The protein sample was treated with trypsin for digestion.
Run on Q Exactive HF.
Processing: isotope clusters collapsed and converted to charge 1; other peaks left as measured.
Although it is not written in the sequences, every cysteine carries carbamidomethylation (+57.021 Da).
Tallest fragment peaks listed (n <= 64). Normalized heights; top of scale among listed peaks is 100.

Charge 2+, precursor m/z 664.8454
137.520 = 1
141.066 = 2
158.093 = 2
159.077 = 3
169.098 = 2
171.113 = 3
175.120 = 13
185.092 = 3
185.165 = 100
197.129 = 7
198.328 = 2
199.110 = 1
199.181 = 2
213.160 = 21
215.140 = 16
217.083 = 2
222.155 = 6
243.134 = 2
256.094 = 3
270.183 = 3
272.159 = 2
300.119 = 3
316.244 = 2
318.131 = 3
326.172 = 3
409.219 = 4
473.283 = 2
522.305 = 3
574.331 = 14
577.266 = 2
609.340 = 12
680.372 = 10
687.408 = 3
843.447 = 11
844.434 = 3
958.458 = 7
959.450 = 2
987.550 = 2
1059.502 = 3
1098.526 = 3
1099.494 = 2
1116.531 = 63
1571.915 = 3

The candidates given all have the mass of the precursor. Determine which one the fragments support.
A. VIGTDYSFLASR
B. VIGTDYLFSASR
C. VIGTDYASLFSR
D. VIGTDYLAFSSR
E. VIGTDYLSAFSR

Answer: C, VIGTDYASLFSR.

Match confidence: 99%
Labelled peaks: 175.120 is y(1), 409.219 is y(3), 522.305 is y(4), 609.340 is y(5), 680.372 is y(6), 843.447 is y(7), 958.458 is y(8), 1059.502 is y(9), 1116.531 is y(10), 213.160 is b(2), 270.183 is b(3), 158.093 is y(1)-NH3, 1098.526 is y(10)-H2O, 1099.494 is y(10)-NH3, 185.165 is a(2), 141.066 is int(GT-H2O), 159.077 is int(GT), 171.113 is int(IG), 217.083 is int(TD), 272.159 is int(IGT)